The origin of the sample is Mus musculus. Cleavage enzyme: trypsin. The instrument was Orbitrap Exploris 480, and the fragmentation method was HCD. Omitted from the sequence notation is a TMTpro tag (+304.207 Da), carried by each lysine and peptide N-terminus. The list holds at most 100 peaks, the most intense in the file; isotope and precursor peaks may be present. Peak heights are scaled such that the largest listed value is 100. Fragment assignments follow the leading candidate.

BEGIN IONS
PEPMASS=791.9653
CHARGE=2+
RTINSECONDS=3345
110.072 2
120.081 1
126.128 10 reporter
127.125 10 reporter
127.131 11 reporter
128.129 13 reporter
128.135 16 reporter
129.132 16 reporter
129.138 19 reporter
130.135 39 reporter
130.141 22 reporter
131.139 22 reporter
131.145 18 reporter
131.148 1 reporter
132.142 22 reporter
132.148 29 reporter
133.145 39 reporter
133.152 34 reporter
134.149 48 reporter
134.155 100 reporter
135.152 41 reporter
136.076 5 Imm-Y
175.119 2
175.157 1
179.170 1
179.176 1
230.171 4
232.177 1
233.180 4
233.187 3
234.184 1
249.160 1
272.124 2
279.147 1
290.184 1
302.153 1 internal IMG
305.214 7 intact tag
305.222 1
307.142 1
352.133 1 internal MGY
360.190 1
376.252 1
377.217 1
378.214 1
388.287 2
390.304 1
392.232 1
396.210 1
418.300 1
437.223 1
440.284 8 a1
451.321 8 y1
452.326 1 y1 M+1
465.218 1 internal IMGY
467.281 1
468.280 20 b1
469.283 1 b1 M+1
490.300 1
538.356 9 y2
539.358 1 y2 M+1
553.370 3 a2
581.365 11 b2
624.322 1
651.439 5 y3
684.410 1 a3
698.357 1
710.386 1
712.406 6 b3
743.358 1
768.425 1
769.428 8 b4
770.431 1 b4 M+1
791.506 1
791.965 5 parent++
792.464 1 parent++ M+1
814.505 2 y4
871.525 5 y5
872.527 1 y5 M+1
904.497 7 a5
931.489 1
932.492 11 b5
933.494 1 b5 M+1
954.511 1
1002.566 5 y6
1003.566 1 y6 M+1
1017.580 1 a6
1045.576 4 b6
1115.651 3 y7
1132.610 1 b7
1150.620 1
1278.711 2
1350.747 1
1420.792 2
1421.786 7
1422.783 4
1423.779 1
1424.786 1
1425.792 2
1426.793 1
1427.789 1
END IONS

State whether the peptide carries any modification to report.
Nope.

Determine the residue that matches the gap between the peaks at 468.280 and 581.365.
The separation is 113.085, consistent with leucine or isoleucine (L/I) at residue mass 113.084.

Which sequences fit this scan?
YIMGYISK
Est. probability: 99%